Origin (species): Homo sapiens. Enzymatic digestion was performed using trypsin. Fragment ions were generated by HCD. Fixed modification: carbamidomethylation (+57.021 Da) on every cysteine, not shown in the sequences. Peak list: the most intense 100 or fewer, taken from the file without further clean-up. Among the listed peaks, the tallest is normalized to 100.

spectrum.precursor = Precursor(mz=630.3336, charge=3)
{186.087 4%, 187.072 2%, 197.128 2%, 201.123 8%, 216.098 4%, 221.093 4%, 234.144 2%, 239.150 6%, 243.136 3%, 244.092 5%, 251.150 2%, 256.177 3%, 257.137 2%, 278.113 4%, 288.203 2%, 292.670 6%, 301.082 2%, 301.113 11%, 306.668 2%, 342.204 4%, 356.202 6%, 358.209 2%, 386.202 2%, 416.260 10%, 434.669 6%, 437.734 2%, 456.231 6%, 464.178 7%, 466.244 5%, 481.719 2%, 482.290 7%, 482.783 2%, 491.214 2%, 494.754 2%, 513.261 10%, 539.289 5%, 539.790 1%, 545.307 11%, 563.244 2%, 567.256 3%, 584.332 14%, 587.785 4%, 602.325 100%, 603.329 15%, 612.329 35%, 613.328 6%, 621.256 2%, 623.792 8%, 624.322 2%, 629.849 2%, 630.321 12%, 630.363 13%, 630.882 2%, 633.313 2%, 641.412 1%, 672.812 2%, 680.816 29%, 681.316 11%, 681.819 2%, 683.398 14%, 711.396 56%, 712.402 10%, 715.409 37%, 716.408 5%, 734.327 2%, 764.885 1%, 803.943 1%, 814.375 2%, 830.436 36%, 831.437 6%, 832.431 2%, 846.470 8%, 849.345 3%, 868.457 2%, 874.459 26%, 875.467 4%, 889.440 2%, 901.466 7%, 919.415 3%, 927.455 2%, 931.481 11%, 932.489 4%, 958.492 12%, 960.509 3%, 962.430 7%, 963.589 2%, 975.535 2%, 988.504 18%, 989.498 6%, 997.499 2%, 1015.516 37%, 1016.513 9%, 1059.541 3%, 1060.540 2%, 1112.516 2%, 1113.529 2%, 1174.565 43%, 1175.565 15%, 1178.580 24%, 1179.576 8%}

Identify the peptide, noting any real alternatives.
VRPCVVYGGADIGQ(+0.98)QIR
Match probability: 95%

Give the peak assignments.
y2 288.203 | y3 416.260 | y4 545.307 | y5 602.325 | y6 715.409 | y6^2+ 358.209 | y7 830.436 | y8 901.466 | y9 958.492 | y10 1015.516 | y11 1178.580 | b2 256.177 | b4 513.261 | b4^2+ 257.137 | b5 612.329 | b5^2+ 306.668 | b6 711.396 | b6^2+ 356.202 | b7 874.459 | b7^2+ 437.734 | b8 931.481 | b8^2+ 466.244 | b9 988.504 | b9^2+ 494.754 | b10 1059.541 | b11 1174.565 | b11^2+ 587.785 | y10-H2O 997.499 | b2-NH3 239.150 | a5 584.332 | a6 683.398 | a7 846.470 | a9 960.509 | prec-H2O^3+ 624.322 | GGA internal 186.087 | AD internal 187.072 | YG internal 221.093 | GAD internal 244.092 | YGG internal 278.113 | GGAD internal 301.113 | y5 isotope 603.329 | b5 isotope 613.328 | b6 isotope 712.402 | y6 isotope 716.408 | y7 isotope 831.437 | b7 isotope 875.467 | b8 isotope 932.489 | y10 isotope 1016.513 | b10 isotope 1060.540 | b11 isotope 1175.565 | y11 isotope 1179.576

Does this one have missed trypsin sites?
Missed cleavages: none.

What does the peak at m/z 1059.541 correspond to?
The signal at m/z 1059.541 is annotated b10: the first 10 residues (VRPCVVYGGA), charge 1+.

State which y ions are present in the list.
y2, y3, y4, y5, y6, y7, y8, y9, y10 and y11.

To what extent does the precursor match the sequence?
Theoretical m/z = 630.3281, thus error = +8.7 ppm.